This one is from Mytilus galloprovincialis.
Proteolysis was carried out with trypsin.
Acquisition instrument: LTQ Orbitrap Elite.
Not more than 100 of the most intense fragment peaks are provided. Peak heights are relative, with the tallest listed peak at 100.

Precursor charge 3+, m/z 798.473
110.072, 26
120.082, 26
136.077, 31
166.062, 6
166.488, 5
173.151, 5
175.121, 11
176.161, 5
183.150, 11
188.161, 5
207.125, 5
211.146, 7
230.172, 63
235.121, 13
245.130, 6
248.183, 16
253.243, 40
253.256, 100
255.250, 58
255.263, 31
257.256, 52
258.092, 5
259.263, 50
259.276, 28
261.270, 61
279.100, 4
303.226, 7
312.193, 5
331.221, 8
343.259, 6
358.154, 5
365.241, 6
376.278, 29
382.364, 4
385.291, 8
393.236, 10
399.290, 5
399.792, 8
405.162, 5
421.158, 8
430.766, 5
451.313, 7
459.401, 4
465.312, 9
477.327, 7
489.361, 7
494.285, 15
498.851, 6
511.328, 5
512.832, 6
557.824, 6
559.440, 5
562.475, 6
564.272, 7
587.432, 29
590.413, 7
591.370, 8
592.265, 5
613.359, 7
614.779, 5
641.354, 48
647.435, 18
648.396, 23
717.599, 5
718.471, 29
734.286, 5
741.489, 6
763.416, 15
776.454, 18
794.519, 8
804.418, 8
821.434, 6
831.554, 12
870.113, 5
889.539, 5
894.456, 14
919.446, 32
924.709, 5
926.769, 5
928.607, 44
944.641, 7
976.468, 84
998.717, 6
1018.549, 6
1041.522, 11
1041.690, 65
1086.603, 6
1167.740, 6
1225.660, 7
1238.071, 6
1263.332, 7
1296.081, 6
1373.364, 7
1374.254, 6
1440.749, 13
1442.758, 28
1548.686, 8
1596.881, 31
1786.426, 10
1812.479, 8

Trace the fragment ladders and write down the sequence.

Precursor m/z 798.473, charge 3+, neutral mass 2392.397 Da.

y series, C-terminal end first, starting from the mass of water plus a proton (19.018):
y1 376.278: +357.260 = K(+229.16)
y2 477.327: +101.049 = T
y3 591.370: +114.043 = N
y4 648.396: +57.026 = G
y5 763.416: +115.020 = D
y6 894.456: +131.040 = M
y7 1041.522: +147.066 = F
From the last y ion up to MH+: 1351.88 = a gap, not read here

b series, reading in from the N-terminus, initial value a proton (1.007):
b1 587.432: +586.425 = K(+229.16) with the terminal +229.16
b? 928.607: +341.175 = a gap, not read here
b? 1041.690: +113.083 = L/I

Given the precursor mass, the b ion at 1041.690 and the y ion at 1041.522 break bonds that are 311.20 apart: a gap, not read here

Reading, N- to C-terminus: [TMT6plex]-K[TMT6plex](341.175 Da)L(311.20 Da)FMDGNTK[TMT6plex] (unresolved stretches are given as masses). Mass does not tell L from I, so L stands for either.

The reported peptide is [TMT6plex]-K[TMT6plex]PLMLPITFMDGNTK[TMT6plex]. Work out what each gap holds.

Gap 341.175 -> PLM (341.177)
Gap 311.20 -> PIT (311.185)
The peptide's calculated mass is 2392.383 Da.

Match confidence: very strong, 99%
What each peak is:
| m/z | ion |
|---|---|
| 120.082 | F immonium |
| 230.172 | tag ion |
| 376.278 | y1+ |
| 399.290 | b3++ |
| 477.327 | y2+ |
| 512.832 | b5-NH3++ |
| 559.440 | a1+ |
| 587.432 | b1+ |
| 591.370 | y3+ |
| 648.396 | y4+ |
| 763.416 | y5+ |
| 894.456 | y6+ |
| 928.607 | b4+ |
| 1041.522 | y7+ |
| 1041.690 | b5+ |
Further peaks fit a co-eluting peptide: [TMT6plex]-YTFYDGPPFATGLPHYGHILAGTIK[TMT6plex], 4+, precursor 799.44. Ions: y2+ 489.361, b2+ 494.285, y3+ 590.413, b3+ 641.354, y4+ 647.435, y5+ 718.471, b4+ 804.418, y6+ 831.554, b5+ 919.446, y7+ 944.641, b6+ 976.468